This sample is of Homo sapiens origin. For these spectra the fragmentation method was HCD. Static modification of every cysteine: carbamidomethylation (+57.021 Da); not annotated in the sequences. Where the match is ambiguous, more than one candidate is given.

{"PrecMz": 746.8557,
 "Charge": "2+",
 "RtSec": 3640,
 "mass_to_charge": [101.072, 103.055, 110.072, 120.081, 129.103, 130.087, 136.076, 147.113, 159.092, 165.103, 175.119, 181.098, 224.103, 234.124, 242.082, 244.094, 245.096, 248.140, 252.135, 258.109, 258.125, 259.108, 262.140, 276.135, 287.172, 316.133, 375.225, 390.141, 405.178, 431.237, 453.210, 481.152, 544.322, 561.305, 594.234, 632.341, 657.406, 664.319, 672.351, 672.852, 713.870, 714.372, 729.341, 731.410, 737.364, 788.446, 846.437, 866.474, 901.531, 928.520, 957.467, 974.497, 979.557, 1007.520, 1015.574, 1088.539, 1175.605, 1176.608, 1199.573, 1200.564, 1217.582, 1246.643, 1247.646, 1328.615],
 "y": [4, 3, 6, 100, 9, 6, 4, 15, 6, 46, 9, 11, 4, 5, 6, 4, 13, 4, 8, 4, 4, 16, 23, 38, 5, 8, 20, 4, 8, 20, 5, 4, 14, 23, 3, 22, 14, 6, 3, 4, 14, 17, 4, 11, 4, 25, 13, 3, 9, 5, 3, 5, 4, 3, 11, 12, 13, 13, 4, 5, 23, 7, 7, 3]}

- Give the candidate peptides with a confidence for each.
  FQENQDVAWLDK [0.99]

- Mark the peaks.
  * 147.113 = y1 +K
* 262.140 = y2 +D
* 375.225 = y3 +L
* 561.305 = y4 +W
* 632.341 = y5 +A
* 731.410 = y6 +V
* 846.437 = y7 +D
* 974.497 = y8 +Q
* 1088.539 = y9 +N
* 1217.582 = y10 +E
* 276.135 = b2 +FQ
* 405.178 = b3 +E
* 129.103 = y1-H2O
* 130.087 = y1-NH3
* 957.467 = y8-NH3
* 1199.573 = y10-H2O
* 1200.564 = y10-NH3
* 664.319 = y11-H2O^2
* 258.125 = b2-H2O
* 259.108 = b2-NH3
* 248.140 = a2
* 244.094 = internal-EN
* 258.109 = internal-QE
* 101.072 = imm. Q
* 120.081 = imm. F
* 159.092 = imm. W

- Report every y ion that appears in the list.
  y1, y2, y3, y4, y5, y6, y7, y8, y9 and y10.

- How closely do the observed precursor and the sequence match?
  Error in ppm: -1.7 (calculated m/z 746.8570).

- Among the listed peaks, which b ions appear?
  b2 and b3.